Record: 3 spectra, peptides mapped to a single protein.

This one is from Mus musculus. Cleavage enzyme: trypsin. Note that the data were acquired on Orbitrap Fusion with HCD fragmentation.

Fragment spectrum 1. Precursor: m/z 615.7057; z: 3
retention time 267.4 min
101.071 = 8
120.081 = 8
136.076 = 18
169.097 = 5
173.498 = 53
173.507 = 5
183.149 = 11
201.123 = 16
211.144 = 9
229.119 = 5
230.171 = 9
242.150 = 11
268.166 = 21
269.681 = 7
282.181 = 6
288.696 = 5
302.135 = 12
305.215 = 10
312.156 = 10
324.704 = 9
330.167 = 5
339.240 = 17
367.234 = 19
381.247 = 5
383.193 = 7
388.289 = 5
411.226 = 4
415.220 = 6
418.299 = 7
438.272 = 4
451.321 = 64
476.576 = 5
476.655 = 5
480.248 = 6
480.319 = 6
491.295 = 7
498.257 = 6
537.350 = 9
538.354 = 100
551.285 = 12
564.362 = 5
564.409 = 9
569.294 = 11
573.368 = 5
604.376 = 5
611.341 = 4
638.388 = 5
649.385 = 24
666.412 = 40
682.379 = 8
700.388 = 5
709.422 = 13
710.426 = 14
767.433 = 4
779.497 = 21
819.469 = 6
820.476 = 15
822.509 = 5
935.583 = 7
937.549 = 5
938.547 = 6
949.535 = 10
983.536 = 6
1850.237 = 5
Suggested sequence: LSVDLTAPLGVLQSK[TMTpro] [near certain]
Matched peaks:
- imm. Q, 101.07
- int(AP), 169.10
- int(PL-CO), 183.15
- b2, 201.12
- int(PL), 211.14
- int(DL), 229.12
- int(LQ), 242.15
- int(PLG), 268.17
- y2^2+, 269.68
- b3-H2O, 282.18
- int(SVD), 302.14
- tag ion, 305.22
- int(DLT-H2O), 312.16
- y3-H2O^2+, 324.70
- int(DLT), 330.17
- int(PLGV), 367.23
- y4-H2O^2+, 381.25
- b4, 415.22
- y1, 451.32
- int(PLGVL), 480.32
- y2, 538.35
- y8-H2O^2+, 564.36
- y8^2+, 573.37
- b6-H2O, 611.34
- y3-NH3, 649.39
- y3, 666.41
- b7-H2O, 682.38
- b7, 700.39
- y4, 779.50
- y6, 935.58
- b10-H2O, 949.54

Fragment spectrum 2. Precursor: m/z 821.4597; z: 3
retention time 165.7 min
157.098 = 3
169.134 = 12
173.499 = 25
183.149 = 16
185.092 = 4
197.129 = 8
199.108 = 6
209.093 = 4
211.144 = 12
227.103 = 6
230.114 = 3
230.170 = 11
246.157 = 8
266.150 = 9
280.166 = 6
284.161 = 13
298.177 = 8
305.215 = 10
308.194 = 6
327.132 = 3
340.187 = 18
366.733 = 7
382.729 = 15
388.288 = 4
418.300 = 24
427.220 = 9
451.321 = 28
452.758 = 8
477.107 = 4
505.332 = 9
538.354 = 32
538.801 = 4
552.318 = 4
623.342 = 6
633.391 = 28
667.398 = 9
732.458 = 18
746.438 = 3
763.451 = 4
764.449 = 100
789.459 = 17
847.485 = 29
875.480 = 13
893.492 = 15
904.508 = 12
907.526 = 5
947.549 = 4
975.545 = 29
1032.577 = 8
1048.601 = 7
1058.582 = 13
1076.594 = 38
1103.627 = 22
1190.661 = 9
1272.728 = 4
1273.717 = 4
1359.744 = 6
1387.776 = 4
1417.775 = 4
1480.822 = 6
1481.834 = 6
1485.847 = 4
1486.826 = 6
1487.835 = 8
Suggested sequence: [TMTpro]-LSQVN[Deamidated]GATPVSPIEPESK[TMTpro] [near certain]
Matched peaks:
- int(SP-CO), 157.10
- int(PV-CO), 169.13
- int(PI-CO), 183.15
- int(SP), 185.09
- int(PV), 197.13
- int(TP), 199.11
- int(EP-H2O), 209.09
- int(PI), 211.14
- int(EP), 227.10
- int(GAT), 230.11
- int(PVS-H2O), 266.15
- int(TPV-H2O), 280.17
- int(PVS), 284.16
- int(TPV), 298.18
- tag ion, 305.22
- int(PIE), 340.19
- y4^2+, 382.73
- b1, 418.30
- int(SPIE), 427.22
- y1, 451.32
- b2, 505.33
- y2, 538.35
- y7^2+, 552.32
- int(PVSPIE), 623.34
- b3, 633.39
- y3, 667.40
- b4, 732.46
- y4-H2O, 746.44
- y4, 764.45
- b5, 847.49
- y5-H2O, 875.48
- y5, 893.49
- b6, 904.51
- a7, 947.55
- b7, 975.55
- a8, 1048.60
- b8-H2O, 1058.58
- b8, 1076.59
- y7, 1103.63
- y8, 1190.66
- b11, 1359.74
- y11, 1487.84

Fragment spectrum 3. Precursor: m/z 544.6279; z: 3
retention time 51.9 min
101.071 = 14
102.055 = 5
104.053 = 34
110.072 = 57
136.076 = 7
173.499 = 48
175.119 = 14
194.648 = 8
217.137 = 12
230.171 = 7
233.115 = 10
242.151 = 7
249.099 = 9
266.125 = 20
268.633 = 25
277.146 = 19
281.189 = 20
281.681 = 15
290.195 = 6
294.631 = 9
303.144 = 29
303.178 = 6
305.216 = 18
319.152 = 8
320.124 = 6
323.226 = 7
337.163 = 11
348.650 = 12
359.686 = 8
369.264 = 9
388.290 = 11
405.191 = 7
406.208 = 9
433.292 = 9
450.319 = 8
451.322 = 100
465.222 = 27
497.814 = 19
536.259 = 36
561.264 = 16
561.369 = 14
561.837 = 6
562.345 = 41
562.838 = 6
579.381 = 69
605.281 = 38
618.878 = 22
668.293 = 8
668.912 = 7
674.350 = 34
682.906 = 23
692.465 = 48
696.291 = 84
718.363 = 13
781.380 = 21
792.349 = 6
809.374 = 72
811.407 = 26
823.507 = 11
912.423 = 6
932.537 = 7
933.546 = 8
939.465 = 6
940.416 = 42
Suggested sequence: HQAQAC[Carbamidomethyl]LMLQK[TMTpro] [near certain]
Matched peaks:
- imm. Q, 101.07
- imm. M, 104.05
- imm. H, 110.07
- b4^2+, 233.12
- int(LQ), 242.15
- b2-NH3, 249.10
- b2, 266.13
- b5^2+, 268.63
- y2-NH3^2+, 281.68
- y2^2+, 290.20
- tag ion, 305.22
- b3-H2O, 319.15
- b3, 337.16
- b6^2+, 348.65
- b7^2+, 405.19
- y1, 451.32
- b4, 465.22
- b5, 536.26
- y2-H2O, 561.37
- y2, 579.38
- a6, 668.29
- y3, 692.47
- b6, 696.29
- a7, 781.38
- b7-NH3, 792.35
- b7, 809.37
- y4, 823.51
- a8, 912.42
- b8, 940.42

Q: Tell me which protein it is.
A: Myb-binding protein 1A (Mybbp1a, Q7TPV4).

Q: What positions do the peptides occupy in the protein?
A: HQAQACLMLQK (1023-1033), LSVDLTAPLGVLQSK (1098-1112), LSQVNGATPVSPIEPESK (1270-1287).

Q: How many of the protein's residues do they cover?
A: 44 out of 1344 residues (3%).